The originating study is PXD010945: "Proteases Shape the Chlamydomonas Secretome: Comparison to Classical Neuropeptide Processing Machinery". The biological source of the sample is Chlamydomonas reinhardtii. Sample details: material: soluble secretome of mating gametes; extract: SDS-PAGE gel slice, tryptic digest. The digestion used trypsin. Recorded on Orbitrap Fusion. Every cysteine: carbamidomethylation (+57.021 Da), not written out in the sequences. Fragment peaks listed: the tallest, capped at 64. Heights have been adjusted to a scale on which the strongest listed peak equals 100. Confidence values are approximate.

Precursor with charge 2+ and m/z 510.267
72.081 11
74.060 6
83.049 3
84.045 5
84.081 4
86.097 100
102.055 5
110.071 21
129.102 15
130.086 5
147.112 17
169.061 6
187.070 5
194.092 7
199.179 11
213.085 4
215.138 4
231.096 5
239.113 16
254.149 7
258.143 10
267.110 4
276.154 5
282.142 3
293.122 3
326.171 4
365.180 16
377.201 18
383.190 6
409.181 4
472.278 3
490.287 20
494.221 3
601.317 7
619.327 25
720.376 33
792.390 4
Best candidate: EGLTELTEK, 99%
Molecular formula: C43H74N10O18
Matched intensity: 73%
Taxon: Chlamydomonas reinhardtii
Order not fixed by the main ion series: E1-G2
Identified fragments:
72.081 11 unknown
74.060 6 immonium T
83.049 3 unknown
84.045 5 immonium E-H2O
84.081 4 immonium K-NH3
86.097 100 immonium L/I
102.055 5 a1
110.071 21 unknown
129.102 15 y1-H2O
130.086 5 y1-NH3
147.112 17 y1
169.061 6 b2-H2O
187.070 5 b2
194.092 7 unknown
199.179 11 unknown
213.085 4 int(TE-H2O)
215.138 4 int(LT)
231.096 5 int(TE)
239.113 16 unknown
254.149 7 unknown
258.143 10 y2-H2O
267.110 4 unknown
276.154 5 y2
282.142 3 b3-H2O
293.122 3 unknown
326.171 4 unknown
365.180 16 unknown
377.201 18 y3
383.190 6 b4-H2O
409.181 4 unknown
472.278 3 y4-H2O
490.287 20 y4
494.221 3 unknown
601.317 7 y5-H2O
619.327 25 y5
720.376 33 y6
792.390 4 unknown